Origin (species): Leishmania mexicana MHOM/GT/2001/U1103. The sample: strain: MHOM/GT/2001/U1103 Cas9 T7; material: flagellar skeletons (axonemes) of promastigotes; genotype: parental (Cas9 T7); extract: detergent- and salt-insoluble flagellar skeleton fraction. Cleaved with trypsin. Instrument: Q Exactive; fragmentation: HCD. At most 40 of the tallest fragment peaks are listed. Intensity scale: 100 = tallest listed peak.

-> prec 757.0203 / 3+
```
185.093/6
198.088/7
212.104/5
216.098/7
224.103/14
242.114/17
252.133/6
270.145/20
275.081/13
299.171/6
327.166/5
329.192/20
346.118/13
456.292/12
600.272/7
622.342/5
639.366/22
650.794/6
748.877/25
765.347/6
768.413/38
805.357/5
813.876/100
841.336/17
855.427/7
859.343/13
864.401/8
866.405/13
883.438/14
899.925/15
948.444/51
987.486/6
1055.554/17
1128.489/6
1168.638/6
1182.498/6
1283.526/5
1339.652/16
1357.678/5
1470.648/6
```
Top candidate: ASTNPATPSAATGSGDDEGPRGPR
ID confidence: 90%
Cleavages seen: 11 of 23
Source protein: non-specific serine/threonine protein kinase (LMXM_21_0270, E9AUZ4)
Protein's organism: Leishmania mexicana
Measured neutral mass: 2268.039 Da
Peak labels: 185.093 (internal PS) | 198.088 (internal TN-H2O) | 212.104 (internal NP) | 216.098 (internal TN) | 242.114 (b3-H2O) | 252.133 (internal PAT-H2O) | 270.145 (internal PAT) | 327.166 (internal PSAA) | 329.192 (y3) | 600.272 (y12^2) | 622.342 (y6-NH3) | 639.366 (y6) | 650.794 (y13^2) | 765.347 (y16^2) | 768.413 (y7) | 805.357 (y17-NH3^2) | 813.876 (y17^2) | 864.401 (y18^2) | 866.405 (y8-NH3) | 883.438 (y8) | 899.925 (y19^2) | 948.444 (y20^2) | 1182.498 (y12-NH3)
Probable second peptide in the scan: NC(cam)AINDQNKPAIR (2+, m/z 757.38): 275.081 (b2) | 346.118 (b3) | 456.292 (y4) | 1055.554 (y9) | 1168.638 (y10)